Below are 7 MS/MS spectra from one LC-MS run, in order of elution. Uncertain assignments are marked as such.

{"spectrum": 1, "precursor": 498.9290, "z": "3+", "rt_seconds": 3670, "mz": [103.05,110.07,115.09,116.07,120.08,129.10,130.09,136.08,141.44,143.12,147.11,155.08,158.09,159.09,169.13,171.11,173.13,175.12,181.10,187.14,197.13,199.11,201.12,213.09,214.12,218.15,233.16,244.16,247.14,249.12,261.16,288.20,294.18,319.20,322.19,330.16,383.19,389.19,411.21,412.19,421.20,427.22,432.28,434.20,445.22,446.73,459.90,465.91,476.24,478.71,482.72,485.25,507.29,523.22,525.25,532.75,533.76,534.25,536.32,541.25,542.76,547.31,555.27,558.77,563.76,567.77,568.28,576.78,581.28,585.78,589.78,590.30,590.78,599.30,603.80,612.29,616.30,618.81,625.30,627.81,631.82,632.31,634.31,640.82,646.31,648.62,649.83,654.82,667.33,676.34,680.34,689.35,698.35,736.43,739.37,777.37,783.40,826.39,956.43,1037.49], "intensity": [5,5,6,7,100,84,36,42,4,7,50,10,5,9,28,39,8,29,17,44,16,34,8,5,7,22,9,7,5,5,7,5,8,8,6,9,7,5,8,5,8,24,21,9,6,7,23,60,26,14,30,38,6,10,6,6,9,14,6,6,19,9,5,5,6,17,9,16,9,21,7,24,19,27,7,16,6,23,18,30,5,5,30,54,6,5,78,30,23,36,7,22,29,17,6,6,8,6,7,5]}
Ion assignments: 129.10 = y1-H2O, 130.09 = y1-NH3, 147.11 = y1, 169.13 = a2, 197.13 = b2, 201.12 = y2-NH3, 218.15 = y2, 319.20 = y3, 330.16 = int. TID, 383.19 = y7-H2O++, 427.22 = int. PTID, 432.28 = y4, 465.91 = y13+++, 476.24 = y9-H2O++, 485.25 = y9++, 533.76 = y10-H2O++, 534.25 = y10-NH3++, 542.76 = y10++, 590.30 = y11-H2O++, 599.30 = y11++, 640.82 = y12-H2O++, 649.83 = y12++, 689.35 = y13-H2O++, 698.35 = y13++
Match: VPTIDVSVVDLTAK + a calcium ion in place of two protons (+37.947 Da) (site open)
Chance of being right: 90%
Next best: -
Organism: Phaeodactylum tricornutum
Neutral mass: 1493.765 Da

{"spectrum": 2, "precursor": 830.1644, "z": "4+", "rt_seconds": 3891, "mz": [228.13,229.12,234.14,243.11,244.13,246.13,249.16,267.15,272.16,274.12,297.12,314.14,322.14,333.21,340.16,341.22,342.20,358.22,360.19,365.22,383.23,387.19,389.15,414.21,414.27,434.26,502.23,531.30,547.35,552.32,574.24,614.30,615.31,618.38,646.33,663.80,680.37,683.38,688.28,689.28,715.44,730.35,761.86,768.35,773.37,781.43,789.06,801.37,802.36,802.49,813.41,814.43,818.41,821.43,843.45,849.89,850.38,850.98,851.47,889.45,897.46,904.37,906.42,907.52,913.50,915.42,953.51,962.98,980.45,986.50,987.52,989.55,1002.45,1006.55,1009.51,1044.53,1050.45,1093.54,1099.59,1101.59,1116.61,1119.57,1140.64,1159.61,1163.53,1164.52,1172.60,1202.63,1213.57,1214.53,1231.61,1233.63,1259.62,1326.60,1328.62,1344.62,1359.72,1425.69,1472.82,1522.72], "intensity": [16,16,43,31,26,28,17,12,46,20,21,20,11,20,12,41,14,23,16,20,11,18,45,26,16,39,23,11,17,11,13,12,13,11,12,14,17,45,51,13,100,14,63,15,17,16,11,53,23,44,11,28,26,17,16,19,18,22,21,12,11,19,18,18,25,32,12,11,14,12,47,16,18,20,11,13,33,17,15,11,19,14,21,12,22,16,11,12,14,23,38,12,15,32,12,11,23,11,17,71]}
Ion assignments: 228.13 = int. GGI, 234.14 = y2, 249.16 = a2, 333.21 = y3, 342.20 = int. LDI, 358.22 = y7++, 383.23 = int. PALT, 389.15 = int. C(+57.02)LD, 414.21 = b3, 434.26 = y4, 547.35 = y5, 574.24 = b4, 618.38 = y6, 663.80 = b12-H2O++, 680.37 = y12++, 688.28 = b5, 715.44 = y7, 773.37 = a6, 801.37 = b6, 907.52 = y16++, 915.42 = b7, 987.52 = y17++, 1002.45 = b8, 1099.59 = y10-NH3, 1116.61 = y10, 1326.60 = b12-H2O, 1344.62 = b12, 1359.72 = y12, 1472.82 = y13
Match: IYHC(+57.02)NINSN(+0.98)GGIC(+57.02)LDILKDQWSPALTVSK
Chance of being right: 75%
Next best: none of these [25%]
Neutral mass: 3316.628 Da

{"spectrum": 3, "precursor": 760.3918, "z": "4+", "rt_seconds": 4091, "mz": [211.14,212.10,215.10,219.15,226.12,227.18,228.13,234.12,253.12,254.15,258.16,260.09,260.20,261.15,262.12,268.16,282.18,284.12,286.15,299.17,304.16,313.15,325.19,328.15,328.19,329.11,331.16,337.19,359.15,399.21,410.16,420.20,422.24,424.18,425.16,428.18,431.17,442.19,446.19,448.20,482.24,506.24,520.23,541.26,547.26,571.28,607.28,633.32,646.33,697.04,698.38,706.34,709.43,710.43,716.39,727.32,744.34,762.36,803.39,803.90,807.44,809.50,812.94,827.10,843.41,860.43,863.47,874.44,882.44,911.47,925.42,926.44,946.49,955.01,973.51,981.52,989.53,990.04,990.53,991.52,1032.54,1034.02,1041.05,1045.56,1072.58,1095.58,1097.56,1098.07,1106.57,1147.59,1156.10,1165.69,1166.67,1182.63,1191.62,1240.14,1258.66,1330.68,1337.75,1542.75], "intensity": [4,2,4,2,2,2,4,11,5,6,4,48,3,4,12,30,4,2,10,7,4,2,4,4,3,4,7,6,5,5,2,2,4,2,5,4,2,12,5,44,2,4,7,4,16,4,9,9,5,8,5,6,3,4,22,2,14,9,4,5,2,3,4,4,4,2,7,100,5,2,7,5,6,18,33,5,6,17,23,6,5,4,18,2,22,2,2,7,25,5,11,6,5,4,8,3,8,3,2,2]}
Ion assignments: 260.09 = b3, 261.15 = y2, 268.16 = int. PAV, 282.18 = int. LPA, 328.19 = int. DIV, 359.15 = b4, 399.21 = int. PAVM, 428.18 = b5-H2O, 446.19 = b5, 506.24 = y4, 541.26 = b6-H2O, 607.28 = y5, 727.32 = y6-NH3, 744.34 = y6, 827.10 = y22+++, 843.41 = y7, 946.49 = y16-NH3++, 955.01 = y16++, 981.52 = y17-H2O++, 990.53 = y17++, 1032.54 = y18-NH3++, 1041.05 = y18++, 1097.56 = y19-H2O++, 1098.07 = b21++, 1106.57 = y19++, 1147.59 = b22++, 1156.10 = y20++, 1182.63 = y21-H2O++, 1191.62 = y21++, 1240.14 = y22++, 1330.68 = y11, 1542.75 = y13
Match: SGDVSLPAVMTAPLRPDIVQFVHTNMNK as its M+1 isotope
Chance of being right: 90%
Next best: -
Formula: C133H217N37O40S2
Neutral mass: 3037.538 Da (M+1 peak)
Stretches of unproven order: S1-D3, P13-R15, P16-D17, I18-F21, N25-M26, N27-K28

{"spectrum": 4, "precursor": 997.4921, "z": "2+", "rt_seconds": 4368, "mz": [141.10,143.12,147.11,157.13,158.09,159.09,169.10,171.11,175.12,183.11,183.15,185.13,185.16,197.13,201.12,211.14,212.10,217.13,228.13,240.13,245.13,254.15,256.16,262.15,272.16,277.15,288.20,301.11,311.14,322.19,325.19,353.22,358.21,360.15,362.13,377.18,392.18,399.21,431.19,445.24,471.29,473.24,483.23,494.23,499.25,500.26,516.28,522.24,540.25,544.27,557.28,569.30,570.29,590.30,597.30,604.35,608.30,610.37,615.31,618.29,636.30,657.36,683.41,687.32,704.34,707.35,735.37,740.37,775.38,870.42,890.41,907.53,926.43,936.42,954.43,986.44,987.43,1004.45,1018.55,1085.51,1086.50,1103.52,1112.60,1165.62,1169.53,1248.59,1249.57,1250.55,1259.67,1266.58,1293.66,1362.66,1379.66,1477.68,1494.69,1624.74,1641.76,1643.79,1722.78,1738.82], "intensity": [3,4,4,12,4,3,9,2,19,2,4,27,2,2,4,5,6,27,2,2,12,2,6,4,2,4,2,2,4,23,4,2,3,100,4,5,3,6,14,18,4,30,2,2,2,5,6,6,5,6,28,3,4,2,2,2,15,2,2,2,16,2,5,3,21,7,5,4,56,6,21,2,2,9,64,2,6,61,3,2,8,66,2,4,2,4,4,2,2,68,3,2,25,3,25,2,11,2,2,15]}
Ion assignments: 141.10 = int. AP-CO, 157.13 = a2, 158.09 = y1-NH3, 169.10 = int. AP, 175.12 = y1, 185.13 = b2, 217.13 = int. PF-CO, 240.13 = int. AAP, 245.13 = int. PF, 256.16 = b3, 277.15 = int. LY, 301.11 = int. NDA, 311.14 = y2-NH3, 353.22 = b4, 360.15 = int. PFD, 377.18 = int. YVN, 392.18 = int. DLY, 399.21 = y3, 431.19 = int. APFD, 473.24 = int. PFDL, 483.23 = y4-NH3, 500.26 = y4, 540.25 = y5-NH3, 557.28 = y5, 597.30 = b6-H2O, 615.31 = b6, 636.30 = int. PFDLY, 687.32 = y6-NH3, 704.34 = y6, 735.37 = int. PFDLYV, 775.38 = y7, 890.41 = y8, 986.44 = y9-H2O, 987.43 = y9-NH3, 1004.45 = y9, 1085.51 = y10-H2O, 1086.50 = y10-NH3, 1103.52 = y10, 1266.58 = y11, 1379.66 = y12, 1477.68 = b14-NH3, 1494.69 = y13, 1624.74 = y14-NH3, 1641.76 = y14, 1738.82 = y15
Match: LAAPFDLYVNDAFGTAH(+15.99)R
Chance of being right: 75%
Next best: none of these [25%]
Neutral mass: 1992.970 Da

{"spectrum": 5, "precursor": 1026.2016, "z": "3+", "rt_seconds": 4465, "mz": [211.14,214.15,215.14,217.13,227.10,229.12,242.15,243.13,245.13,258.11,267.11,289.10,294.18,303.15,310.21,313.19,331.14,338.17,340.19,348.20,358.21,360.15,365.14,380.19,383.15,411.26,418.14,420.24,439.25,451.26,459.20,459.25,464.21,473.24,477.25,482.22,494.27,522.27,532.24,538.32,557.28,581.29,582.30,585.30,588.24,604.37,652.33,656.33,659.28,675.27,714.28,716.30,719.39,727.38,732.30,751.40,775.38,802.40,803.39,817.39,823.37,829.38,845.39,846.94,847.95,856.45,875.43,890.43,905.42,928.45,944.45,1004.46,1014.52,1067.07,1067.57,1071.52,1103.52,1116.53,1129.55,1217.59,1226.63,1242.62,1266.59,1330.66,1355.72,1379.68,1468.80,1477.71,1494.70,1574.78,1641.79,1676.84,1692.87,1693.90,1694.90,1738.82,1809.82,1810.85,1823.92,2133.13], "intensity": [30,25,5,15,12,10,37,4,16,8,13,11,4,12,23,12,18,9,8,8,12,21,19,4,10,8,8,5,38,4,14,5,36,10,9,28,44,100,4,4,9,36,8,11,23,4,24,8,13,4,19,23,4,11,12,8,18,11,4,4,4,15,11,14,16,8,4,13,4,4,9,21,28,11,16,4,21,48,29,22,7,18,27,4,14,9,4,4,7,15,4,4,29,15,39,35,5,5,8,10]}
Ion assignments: 303.15 = a2, 310.21 = int. LVP, 331.14 = b2, 340.19 = int. PEI, 418.14 = int. C(+57.02)QE, 420.24 = y4, 439.25 = int. PIVE, 459.20 = b3, 588.24 = b4, 604.37 = y6, 675.27 = b5, 714.28 = b6-H2O, 719.39 = y7, 732.30 = b6, 817.39 = a7, 845.39 = b7, 847.95 = y16++, 856.45 = y8, 944.45 = b8, 1014.52 = y10, 1067.07 = y20++, 1067.57 = y20++ M+1, 1129.55 = y11, 1242.62 = y12, 1355.72 = y13, 1379.68 = b25++, 1468.80 = y14, 1694.90 = y16, 1823.92 = y17, 2133.13 = y20
Match: (+57.02)-IC(+57.02)QESGLVPIVEPEILIDGTHDLATTAK
Chance of being right: 90%
Next best: -
Formula: C134H222N34O46S
Organism: Phaeodactylum tricornutum
Neutral mass: 3075.583 Da
Stretches of unproven order: I1-C2, P9-V11, P13-E14, G19-T20, L23-A24, T26-K28

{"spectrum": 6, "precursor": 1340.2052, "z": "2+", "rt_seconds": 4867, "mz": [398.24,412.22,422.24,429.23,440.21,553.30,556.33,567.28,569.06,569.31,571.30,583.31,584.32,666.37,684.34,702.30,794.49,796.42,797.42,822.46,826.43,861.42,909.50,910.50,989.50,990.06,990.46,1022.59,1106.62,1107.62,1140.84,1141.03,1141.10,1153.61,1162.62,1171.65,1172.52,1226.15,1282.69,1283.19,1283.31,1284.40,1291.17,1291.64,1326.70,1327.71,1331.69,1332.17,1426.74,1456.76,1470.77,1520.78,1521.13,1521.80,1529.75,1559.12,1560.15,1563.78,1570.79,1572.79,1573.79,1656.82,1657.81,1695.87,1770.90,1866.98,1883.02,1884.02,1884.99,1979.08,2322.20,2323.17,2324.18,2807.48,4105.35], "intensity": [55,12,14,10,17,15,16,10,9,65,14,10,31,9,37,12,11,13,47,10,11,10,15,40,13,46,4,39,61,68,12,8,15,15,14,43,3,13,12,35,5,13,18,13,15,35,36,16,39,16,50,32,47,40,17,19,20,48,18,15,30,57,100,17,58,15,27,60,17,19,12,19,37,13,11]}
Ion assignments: 422.24 = y4, 553.30 = int. PENVL, 569.31 = y5, 583.31 = b5, 684.34 = y6, 796.42 = b7, 797.42 = y7, 909.50 = b8, 910.50 = y8, 1022.59 = b9, 1106.62 = y10, 1107.62 = y10 M+1, 1226.15 = y22++, 1282.69 = y23++, 1283.19 = y23++ M+1, 1326.70 = y12, 1331.69 = p-NH3++, 1570.79 = y14, 1573.79 = b14, 1657.81 = y15, 1770.90 = y16, 1866.98 = y17-NH3, 1883.02 = b17, 1884.02 = b17 M+1, 2323.17 = y21, 2324.18 = y21 M+1
Match: DLKPENVLISN(+0.98)EGYPVIIDFGFAK
Chance of being right: 60%
Next best: none of these [40%]
Neutral mass: 2678.396 Da

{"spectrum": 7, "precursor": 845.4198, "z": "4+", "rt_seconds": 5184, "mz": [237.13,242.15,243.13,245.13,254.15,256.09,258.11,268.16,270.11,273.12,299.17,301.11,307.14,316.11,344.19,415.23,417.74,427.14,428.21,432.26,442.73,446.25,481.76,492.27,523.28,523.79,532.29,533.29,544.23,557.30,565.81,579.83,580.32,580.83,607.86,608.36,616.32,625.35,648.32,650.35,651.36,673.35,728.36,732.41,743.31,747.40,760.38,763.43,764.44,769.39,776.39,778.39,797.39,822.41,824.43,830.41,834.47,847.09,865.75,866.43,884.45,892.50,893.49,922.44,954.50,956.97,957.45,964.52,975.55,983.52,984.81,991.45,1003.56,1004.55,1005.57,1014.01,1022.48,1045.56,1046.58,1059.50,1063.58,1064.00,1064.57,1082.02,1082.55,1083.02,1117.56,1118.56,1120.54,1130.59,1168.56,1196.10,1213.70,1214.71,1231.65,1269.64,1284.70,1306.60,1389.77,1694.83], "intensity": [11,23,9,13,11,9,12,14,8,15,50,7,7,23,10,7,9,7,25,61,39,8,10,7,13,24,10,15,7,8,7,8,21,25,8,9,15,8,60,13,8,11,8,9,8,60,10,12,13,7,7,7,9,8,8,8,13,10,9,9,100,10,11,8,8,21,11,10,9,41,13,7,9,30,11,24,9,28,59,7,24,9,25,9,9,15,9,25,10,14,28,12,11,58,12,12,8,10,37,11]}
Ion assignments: 299.17 = b2, 316.11 = int. EGE, 415.23 = y4-NH3, 428.21 = b3, 432.26 = y4, 442.73 = y8++, 492.27 = y9++, 557.30 = y10-NH3++, 565.81 = y10++, 616.32 = y11++, 648.32 = y6, 743.31 = b6, 747.40 = y7, 778.39 = y21+++, 797.39 = y22+++, 884.45 = y8, 956.97 = y17++, 983.52 = y9, 1082.02 = y19++, 1117.56 = y20++, 1130.59 = y10, 1231.65 = y11, 1694.83 = y15
Match: (+57.02)-LQEGEEVFGVAHLFASFNDTFVHVTDLSGR
Chance of being right: 60%
Next best: LQE(+57.02)GEEVFGVAHLFASFNDTFVHVTDLSGR [5%]; none of these [35%]
Neutral mass: 3377.650 Da

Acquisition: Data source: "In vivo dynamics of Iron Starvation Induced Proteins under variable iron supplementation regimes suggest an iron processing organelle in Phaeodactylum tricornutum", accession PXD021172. The sample under study is from Phaeodactylum tricornutum. Sample conditions: material: cells. Digestion: trypsin. Acquisition instrument: Q Exactive Plus.